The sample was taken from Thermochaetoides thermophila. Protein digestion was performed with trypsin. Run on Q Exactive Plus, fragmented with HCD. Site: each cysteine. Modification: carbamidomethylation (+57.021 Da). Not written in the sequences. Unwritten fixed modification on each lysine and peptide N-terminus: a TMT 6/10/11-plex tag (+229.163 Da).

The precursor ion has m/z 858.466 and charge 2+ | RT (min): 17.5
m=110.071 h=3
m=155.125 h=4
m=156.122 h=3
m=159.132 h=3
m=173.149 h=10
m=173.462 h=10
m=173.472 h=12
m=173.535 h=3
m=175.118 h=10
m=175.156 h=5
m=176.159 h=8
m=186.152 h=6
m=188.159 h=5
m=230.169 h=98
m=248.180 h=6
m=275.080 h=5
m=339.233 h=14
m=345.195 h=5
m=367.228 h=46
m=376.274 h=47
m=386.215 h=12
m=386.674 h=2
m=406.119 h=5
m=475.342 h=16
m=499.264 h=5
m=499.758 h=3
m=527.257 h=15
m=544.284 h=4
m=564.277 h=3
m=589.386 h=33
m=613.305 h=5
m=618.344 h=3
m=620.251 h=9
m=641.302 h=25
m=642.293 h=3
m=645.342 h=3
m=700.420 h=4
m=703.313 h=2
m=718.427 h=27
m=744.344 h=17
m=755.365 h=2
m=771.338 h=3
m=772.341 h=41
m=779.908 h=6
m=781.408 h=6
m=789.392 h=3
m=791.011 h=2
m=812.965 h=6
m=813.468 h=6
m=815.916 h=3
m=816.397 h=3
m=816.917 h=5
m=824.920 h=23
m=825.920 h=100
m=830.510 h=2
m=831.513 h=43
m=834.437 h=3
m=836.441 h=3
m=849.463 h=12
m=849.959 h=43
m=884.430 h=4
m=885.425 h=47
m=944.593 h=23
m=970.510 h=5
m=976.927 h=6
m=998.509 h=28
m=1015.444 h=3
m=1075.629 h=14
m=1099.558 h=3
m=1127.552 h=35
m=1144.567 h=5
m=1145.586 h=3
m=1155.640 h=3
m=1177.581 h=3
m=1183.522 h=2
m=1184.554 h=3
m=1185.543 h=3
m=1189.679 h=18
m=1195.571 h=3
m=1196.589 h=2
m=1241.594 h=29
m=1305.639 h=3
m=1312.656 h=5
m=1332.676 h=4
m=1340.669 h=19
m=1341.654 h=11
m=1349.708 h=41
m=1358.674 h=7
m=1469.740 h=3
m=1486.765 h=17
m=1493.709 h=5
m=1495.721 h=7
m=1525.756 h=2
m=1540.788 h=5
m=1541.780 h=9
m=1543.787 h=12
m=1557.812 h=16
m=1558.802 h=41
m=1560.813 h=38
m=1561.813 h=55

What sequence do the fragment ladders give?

The precursor ion (m/z 858.466, charge 2+) has a neutral mass of 1714.917 Da.

Here is the y series, read from the C-terminus and starting from water plus a proton (19.018):
y1 376.274: +357.256 = K(+229.16)
y2 475.342: +99.068 = V
y3 589.386: +114.044 = N
y4 718.427: +129.041 = E
y5 831.513: +113.086 = L/I
y6 944.593: +113.080 = L/I
y7 1075.629: +131.036 = M
y8 1189.679: +114.050 = N
y9 1349.708: +160.029 = C(+57.02)
Remainder from the last y ion to MH+: 366.22 = H with the terminal +229.16

b series from the N-terminal end, starting value H+ (1.007):
b1 367.228: +366.221 = H with the terminal +229.16
b2 527.257: +160.029 = C(+57.02)
b3 641.302: +114.045 = N
b4 772.341: +131.039 = M
b5 885.425: +113.084 = L/I
b6 998.509: +113.084 = L/I
b7 1127.552: +129.043 = E
b8 1241.594: +114.042 = N
b9 1340.669: +99.075 = V
Delta (MH+ - H2O - last b): 357.25 = K(+229.16)

The matched sequence, HCNMILENVK, has a theoretical mass of 1714.926 Da. The steps do not tell L from I, so the letters chosen there are not shown by the ladders.

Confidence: high, 99%
Fragment ions:
376.274 → y1+
475.342 → y2+
589.386 → y3+
718.427 → y4+
831.513 → y5+
944.593 → y6+
1075.629 → y7+
1189.679 → y8+
1349.708 → y9+
367.228 → b1+
527.257 → b2+
641.302 → b3+
772.341 → b4+
885.425 → b5+
998.509 → b6+
499.758 → b6++
1127.552 → b7+
564.277 → b7++
1241.594 → b8+
1340.669 → b9+
700.420 → y4-H2O+
1332.676 → y9-NH3+
339.233 → a1+
499.264 → a2+
613.305 → a3+
744.344 → a4+
970.510 → a6+
1099.558 → a7+
849.463 → parent-H2O++
849.959 → parent-NH3++
275.080 → CN internal
406.119 → CNM internal
110.071 → immonium H
230.169 → cleaved tag